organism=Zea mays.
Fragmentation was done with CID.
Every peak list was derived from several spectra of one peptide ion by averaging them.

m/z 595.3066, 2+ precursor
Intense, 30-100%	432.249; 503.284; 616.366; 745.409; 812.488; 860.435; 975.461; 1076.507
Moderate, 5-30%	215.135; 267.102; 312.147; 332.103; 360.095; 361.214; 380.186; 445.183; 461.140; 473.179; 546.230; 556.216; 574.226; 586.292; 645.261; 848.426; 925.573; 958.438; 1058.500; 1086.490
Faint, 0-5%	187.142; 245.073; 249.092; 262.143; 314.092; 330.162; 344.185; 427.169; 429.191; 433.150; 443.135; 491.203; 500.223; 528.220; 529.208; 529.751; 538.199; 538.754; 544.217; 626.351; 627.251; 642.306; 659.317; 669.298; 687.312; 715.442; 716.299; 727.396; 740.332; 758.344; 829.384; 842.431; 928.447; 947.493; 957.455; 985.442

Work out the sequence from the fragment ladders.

The precursor at m/z 595.3066, charge 2+, has a neutral mass of 1188.599 Da.

y series | from C-terminus | start H2O + H+ (19.018):
y2 262.143: +243.125 = a gap that may be D + K, or R + S (this step gives no order)
y3 361.214: +99.071 = V
y4 432.249: +71.035 = A
y5 503.284: +71.035 = A
y6 616.366: +113.082 = L/I
y7 745.409: +129.043 = E
y8 860.435: +115.026 = D
y9 975.461: +115.026 = D
y10 1076.507: +101.046 = T
Spacing between the final y ion and MH+: 113.10 = L/I

Reading the b ions from the N-terminus, with a proton (1.007) as the start:
b2 215.135: +214.128 = a gap that may be L/I + T (this step gives no order)
b3 330.162: +115.027 = D
b4 445.183: +115.021 = D
b5 574.226: +129.043 = E
b6 687.312: +113.086 = L/I
b7 758.344: +71.032 = A
b8 829.384: +71.040 = A
b9 928.447: +99.063 = V
From the last b ion up to MH+ less water: 243.15 = a gap that may be R + S (this step gives no order)

Combined: LTDDELAAV<gap 243.125>. These steps give only the mass of each gap. I and L are not distinguished.

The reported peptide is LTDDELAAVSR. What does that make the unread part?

The gap of 243.125 is SR, calculated 243.133.
Peptide mass: 1188.599 Da (calculated).

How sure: 99%
Peaks accounted for: 187.142 is a2; 215.135 is b2; 245.073 is int DE; 262.143 is y2; 312.147 is b3-18; 314.092 is int TDD-18; 330.162 is b3; 332.103 is int TDD; 344.185 is y3-17; 360.095 is int DDE; 361.214 is y3; 427.169 is b4-18; 429.191 is int DELA; 432.249 is y4; 445.183 is b4; 461.140 is int TDDE; 473.179 is int DDEL; 503.284 is y5; 529.751 is y10-18^2; 538.754 is y10^2; 546.230 is a5; 556.216 is b5-18; 574.226 is b5; 586.292 is parent-18^2; 616.366 is y6; 659.317 is a6; 669.298 is b6-18; 687.312 is b6; 727.396 is y7-18; 740.332 is b7-18; 745.409 is y7; 758.344 is b7; 829.384 is b8; 842.431 is y8-18; 860.435 is y8; 928.447 is b9; 957.455 is y9-18; 958.438 is y9-17; 975.461 is y9; 1058.500 is y10-18; 1076.507 is y10